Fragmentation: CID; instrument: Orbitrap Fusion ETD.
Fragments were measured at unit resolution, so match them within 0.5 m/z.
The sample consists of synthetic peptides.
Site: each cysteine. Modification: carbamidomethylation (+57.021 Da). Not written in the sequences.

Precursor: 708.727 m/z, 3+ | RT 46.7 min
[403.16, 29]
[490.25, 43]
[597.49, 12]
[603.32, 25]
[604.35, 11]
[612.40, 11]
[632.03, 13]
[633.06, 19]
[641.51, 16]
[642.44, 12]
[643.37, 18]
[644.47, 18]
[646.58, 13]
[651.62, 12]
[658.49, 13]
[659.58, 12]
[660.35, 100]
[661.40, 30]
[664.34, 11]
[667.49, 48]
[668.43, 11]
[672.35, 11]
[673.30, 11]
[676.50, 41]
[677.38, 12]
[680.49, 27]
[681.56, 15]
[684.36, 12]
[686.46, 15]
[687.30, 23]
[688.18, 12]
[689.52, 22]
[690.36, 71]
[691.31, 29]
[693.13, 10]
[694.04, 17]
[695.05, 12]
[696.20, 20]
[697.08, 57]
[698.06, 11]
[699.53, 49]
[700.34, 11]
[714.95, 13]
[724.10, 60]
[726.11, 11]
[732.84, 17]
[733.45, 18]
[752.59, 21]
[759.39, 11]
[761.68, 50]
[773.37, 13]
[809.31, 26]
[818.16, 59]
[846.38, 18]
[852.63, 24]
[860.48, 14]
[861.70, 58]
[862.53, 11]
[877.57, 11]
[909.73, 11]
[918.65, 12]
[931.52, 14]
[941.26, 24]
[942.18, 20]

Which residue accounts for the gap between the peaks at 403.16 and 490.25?
The separation is 87.09, consistent with serine (S) at residue mass 87.03.

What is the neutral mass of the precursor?
Applying (m/z − 1.00728) × 3 yields 2123.159 Da.

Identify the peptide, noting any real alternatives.
LALGTFAHTPALASLGLSNNR (99%)

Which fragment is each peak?
403.16,y3
490.25,y4
597.49,b12²⁺
603.32,y5 or b6
633.06,b13²⁺
660.35,y6
661.40,y6 13C
667.49,b14-H2O²⁺
676.50,b14²⁺
724.10,b15-H2O²⁺
726.11,y14²⁺
761.68,y15²⁺ or b16²⁺
773.37,y7
818.16,b17²⁺
860.48,y8
861.70,b18²⁺
918.65,b19²⁺
931.52,y9

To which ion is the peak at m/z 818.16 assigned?
m/z 818.16 corresponds to b17²⁺, i.e. the first 17 residues (LALGTFAHTPALASLGL), charge 2+.

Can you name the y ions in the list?
y3, y4, y6, y7, y8, y9 and y14.